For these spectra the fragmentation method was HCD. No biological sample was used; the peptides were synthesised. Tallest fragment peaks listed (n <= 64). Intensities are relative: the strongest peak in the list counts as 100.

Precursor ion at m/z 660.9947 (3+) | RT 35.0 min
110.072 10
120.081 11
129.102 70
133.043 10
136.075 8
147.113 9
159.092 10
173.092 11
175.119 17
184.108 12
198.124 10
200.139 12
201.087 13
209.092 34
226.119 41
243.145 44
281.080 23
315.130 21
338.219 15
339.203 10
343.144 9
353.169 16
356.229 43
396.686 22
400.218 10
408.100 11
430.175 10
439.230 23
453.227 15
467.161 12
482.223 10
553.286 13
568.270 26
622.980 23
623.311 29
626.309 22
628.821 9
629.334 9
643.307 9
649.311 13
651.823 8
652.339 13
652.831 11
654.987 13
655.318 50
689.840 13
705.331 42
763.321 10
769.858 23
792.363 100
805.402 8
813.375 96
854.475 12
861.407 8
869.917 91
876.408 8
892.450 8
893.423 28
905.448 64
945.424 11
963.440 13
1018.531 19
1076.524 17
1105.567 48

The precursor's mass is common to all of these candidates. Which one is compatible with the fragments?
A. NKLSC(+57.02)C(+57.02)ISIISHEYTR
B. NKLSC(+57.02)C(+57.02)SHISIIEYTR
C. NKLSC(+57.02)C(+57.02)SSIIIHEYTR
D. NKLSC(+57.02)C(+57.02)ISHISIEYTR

Choice A (NKLSC(+57.02)C(+57.02)ISIISHEYTR).

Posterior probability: 0.99
Fragment annotation:
m/z 110.072: immonium H
m/z 133.043: immonium C(cam)
m/z 136.075: immonium Y
m/z 175.119: y1+
m/z 226.119: b2-NH3+
m/z 243.145: b2+
m/z 338.219: b3-H2O+
m/z 339.203: b3-NH3+
m/z 353.169: y5++
m/z 356.229: b3+
m/z 396.686: y6++
m/z 408.100: int(SC(+57.02)C(+57.02))
m/z 430.175: int(HEY)
m/z 439.230: y3+
m/z 453.227: y7++
m/z 482.223: b8++
m/z 553.286: y9++
m/z 568.270: y4+
m/z 622.980: y15+++
m/z 623.311: y15+++ M+1
m/z 654.987: p-H2O+++
m/z 655.318: p-NH3+++
m/z 689.840: y11++
m/z 705.331: y5+
m/z 763.321: b6+
m/z 769.858: y12++
m/z 792.363: y6+
m/z 813.375: y13++
m/z 861.407: y14-NH3++
m/z 869.917: y14++
m/z 876.408: b7+
m/z 905.448: y7+
m/z 945.424: b8-H2O+
m/z 963.440: b8+
m/z 1018.531: y8+
m/z 1076.524: b9+
m/z 1105.567: y9+